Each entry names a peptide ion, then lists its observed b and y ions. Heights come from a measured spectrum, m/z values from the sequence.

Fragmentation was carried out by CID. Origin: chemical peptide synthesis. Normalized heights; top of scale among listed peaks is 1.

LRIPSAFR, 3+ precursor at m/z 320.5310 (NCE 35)
161.597 : 0.06 = y2++
175.119 : 0.12 = y1
192.142 : 0.02 = b3++
197.116 : 0.19 = y3++
240.632 : 0.22 = y4++
270.192 : 0.52 = b2
284.184 : 0.68 = b5++
289.158 : 0.38 = y5++
345.700 : 0.15 = y6++
383.277 : 0.57 = b3
393.224 : 1.00 = y3
423.751 : 0.19 = y7++
480.329 : 0.36 = b4
567.361 : 0.16 = b5
577.309 : 0.03 = y5
638.398 : 0.02 = b6

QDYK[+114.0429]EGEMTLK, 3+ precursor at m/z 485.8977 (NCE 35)
147.113 : 0.05 = y1
181.126 : 0.02 = y3++
244.093 : 0.06 = b2
246.646 : 0.04 = y4++
260.197 : 0.10 = y2
311.167 : 0.04 = y5++
325.151 : 0.10 = b4++
339.678 : 0.24 = y6++
361.245 : 0.20 = y3
389.672 : 0.23 = b5++
404.199 : 0.11 = y7++
407.156 : 0.14 = b3
418.183 : 0.04 = b6++
492.285 : 0.36 = y4
525.268 : 0.08 = y8++
548.224 : 0.13 = b8++
598.748 : 0.07 = b9++
606.800 : 0.23 = y9++
621.328 : 0.25 = y5
649.294 : 0.03 = b4
655.290 : 0.05 = b10++
664.314 : 0.08 = y10++
678.349 : 1.00 = y6
778.337 : 0.02 = b5
807.392 : 0.28 = y7

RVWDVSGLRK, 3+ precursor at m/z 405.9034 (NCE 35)
147.113 : 0.01 = y1
237.163 : 0.06 = y4++
256.177 : 0.04 = b2
279.145 : 0.02 = b4++
280.679 : 0.33 = y5++
303.214 : 0.03 = y2
328.679 : 0.01 = b5++
330.214 : 1.00 = y6++
372.195 : 0.06 = b6++
387.727 : 0.17 = y7++
416.298 : 0.04 = y3
442.256 : 0.02 = b3
473.319 : 0.33 = y4
535.299 : 0.06 = b9++
557.283 : 0.97 = b4
560.352 : 0.55 = y5
656.352 : 0.18 = b5
659.420 : 0.02 = y6

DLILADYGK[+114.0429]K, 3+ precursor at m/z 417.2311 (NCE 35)
229.118 : 0.20 = b2
305.171 : 0.02 = y4++
342.202 : 0.16 = b3
362.685 : 0.02 = y5++
389.251 : 0.02 = y2
398.203 : 0.20 = y6++
446.272 : 0.03 = y3
454.745 : 0.52 = y7++
455.286 : 0.30 = b4
511.287 : 1.00 = y8++
526.324 : 0.01 = b5
609.336 : 0.02 = y4
724.362 : 0.04 = y5
795.400 : 0.04 = y6

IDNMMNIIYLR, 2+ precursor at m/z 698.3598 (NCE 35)
229.118 : 0.03 = b2
288.203 : 0.13 = y2
343.161 : 0.12 = b3
451.266 : 1.00 = y3
474.202 : 0.09 = b4
564.350 : 0.63 = y4
584.304 : 0.14 = y9++
605.242 : 0.14 = b5
641.818 : 0.03 = y10++
677.434 : 0.17 = y5
719.285 : 0.05 = b6
791.477 : 0.50 = y6
832.369 : 0.18 = b7
922.518 : 0.64 = y7
945.453 : 0.36 = b8
1053.558 : 0.14 = y8
1108.517 : 0.09 = b9
1167.601 : 0.17 = y9
1221.601 : 0.12 = b10
1282.628 : 0.05 = y10

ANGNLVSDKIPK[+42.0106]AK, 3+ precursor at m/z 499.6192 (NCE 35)
186.087 : 0.05 = b2
243.109 : 0.09 = b3
299.700 : 0.01 = y5++
363.747 : 0.03 = y6++
388.255 : 0.01 = y3
421.261 : 0.01 = y7++
464.777 : 0.20 = y8++
470.236 : 0.03 = b5
485.308 : 0.65 = y4
506.775 : 0.02 = b10++
514.311 : 0.21 = y9++
569.304 : 0.01 = b6
570.853 : 0.10 = y10++
598.392 : 0.02 = y5
627.874 : 0.13 = y11++
656.336 : 1.00 = b7
713.407 : 0.18 = y13++
899.458 : 0.02 = b9

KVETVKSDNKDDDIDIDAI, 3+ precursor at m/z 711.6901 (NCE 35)
229.634 : 0.02 = b4++
318.166 : 0.03 = y3
357.213 : 0.01 = b3
431.250 : 0.02 = y4
444.245 : 0.03 = b8++
546.277 : 0.01 = y5
557.329 : 0.05 = b5
565.314 : 0.03 = b10++
622.828 : 0.06 = b11++
623.794 : 0.02 = y11++
659.361 : 0.39 = y6
680.341 : 0.11 = b12++
681.307 : 0.03 = y12++
685.424 : 0.04 = b6
737.855 : 0.12 = b13++
772.456 : 0.01 = b7
774.388 : 0.02 = y7
794.397 : 0.14 = b14++
851.910 : 0.23 = b15++
887.483 : 0.19 = b8
888.929 : 0.08 = y16++
889.415 : 0.03 = y8
908.452 : 0.69 = b16++
953.450 : 0.11 = y17++
965.966 : 0.82 = b17++
1001.526 : 1.00 = b9
1002.984 : 0.55 = y18++
1004.442 : 0.13 = y9
1246.580 : 0.02 = y11